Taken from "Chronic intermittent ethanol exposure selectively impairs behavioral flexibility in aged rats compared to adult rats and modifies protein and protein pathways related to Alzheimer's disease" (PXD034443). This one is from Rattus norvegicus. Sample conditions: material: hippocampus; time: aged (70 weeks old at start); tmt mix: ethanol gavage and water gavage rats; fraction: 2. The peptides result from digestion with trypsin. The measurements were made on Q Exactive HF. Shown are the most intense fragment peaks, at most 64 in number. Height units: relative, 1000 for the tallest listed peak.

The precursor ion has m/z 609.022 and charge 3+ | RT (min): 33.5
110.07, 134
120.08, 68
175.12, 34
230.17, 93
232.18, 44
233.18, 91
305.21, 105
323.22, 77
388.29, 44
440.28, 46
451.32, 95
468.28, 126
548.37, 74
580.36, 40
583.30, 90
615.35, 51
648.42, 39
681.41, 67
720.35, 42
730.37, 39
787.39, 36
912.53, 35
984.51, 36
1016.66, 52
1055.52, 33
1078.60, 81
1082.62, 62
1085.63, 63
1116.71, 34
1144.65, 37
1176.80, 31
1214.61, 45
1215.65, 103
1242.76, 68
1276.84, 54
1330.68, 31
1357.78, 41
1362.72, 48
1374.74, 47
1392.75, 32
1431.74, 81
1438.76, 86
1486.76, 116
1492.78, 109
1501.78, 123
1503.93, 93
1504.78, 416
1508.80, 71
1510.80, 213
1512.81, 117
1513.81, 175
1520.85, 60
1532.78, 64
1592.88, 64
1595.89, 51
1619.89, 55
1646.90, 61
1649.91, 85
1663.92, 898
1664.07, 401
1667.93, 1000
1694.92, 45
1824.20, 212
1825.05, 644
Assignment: [+304.2071]-YDK[+304.2071]ETEK[+304.2071]
Certainty: 90%
Modifications: a TMTpro tag on the N-terminus, a TMTpro tag on K3 and a TMTpro tag on K7; Chemical formula: C63[13C]21H136N12[15N]6O25; Theoretical neutral mass: 1824.0451 Da; Share of listed intensity explained: 18%; Cleavages seen: 5 of 6; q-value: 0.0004; From protein: Rho GTPase-activating protein 26 (Arhgap26, A0A8I6APL5); Protein's organism: Rattus norvegicus; Stretches of unproven order: K3-E4
What each peak is: cleaved tag 305.21; a1 440.28; y1 451.32; b1 468.28; y2 580.36; b2 583.30; y3 681.41; b4 1144.65; y5 1242.76; y6 1357.78; b6 1374.74; prec 1825.05